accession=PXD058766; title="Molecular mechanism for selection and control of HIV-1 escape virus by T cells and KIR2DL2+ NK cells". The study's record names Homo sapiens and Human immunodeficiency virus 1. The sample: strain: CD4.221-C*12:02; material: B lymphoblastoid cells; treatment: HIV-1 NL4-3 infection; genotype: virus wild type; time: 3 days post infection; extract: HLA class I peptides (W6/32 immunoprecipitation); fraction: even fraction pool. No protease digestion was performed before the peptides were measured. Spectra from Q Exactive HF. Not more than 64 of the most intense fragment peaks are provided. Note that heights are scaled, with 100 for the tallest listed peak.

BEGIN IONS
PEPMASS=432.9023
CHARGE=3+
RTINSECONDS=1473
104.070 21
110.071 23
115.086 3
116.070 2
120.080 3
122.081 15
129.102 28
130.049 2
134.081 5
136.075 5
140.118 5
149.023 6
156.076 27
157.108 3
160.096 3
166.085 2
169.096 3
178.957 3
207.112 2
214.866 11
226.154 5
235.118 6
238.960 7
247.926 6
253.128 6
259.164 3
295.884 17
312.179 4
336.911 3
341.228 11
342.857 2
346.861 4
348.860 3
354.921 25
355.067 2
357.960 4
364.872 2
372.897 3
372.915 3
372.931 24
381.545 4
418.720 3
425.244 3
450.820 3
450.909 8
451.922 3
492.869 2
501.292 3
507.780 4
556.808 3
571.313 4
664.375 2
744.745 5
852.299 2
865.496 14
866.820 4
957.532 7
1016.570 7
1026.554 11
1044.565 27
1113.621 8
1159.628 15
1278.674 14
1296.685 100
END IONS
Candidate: RAIPPERHSPH [99%]
Matched intensity: 41% | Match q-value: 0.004 | Protein match: Nuclear receptor corepressor 2 (NCOR2, Q9Y618) | Protein positions: 1333-1343 | Organism: Homo sapiens | Neutral mass: 1295.685 Da | Residues whose order the peaks leave open: R1-I3, P4-E6, R7-H8
Fragment ions:
* 156.076 = y1
* 253.128 = y2
* 341.228 = b3
* 664.375 = b6
* 957.532 = b8
* 1044.565 = b9
* 571.313 = b10(2+)
* 235.118 = y2-H2O
* 259.164 = b5-H2O(2+)
* 1026.554 = b9-H2O
* 1016.570 = a9
* 1296.685 = prec
* 110.071 = imm H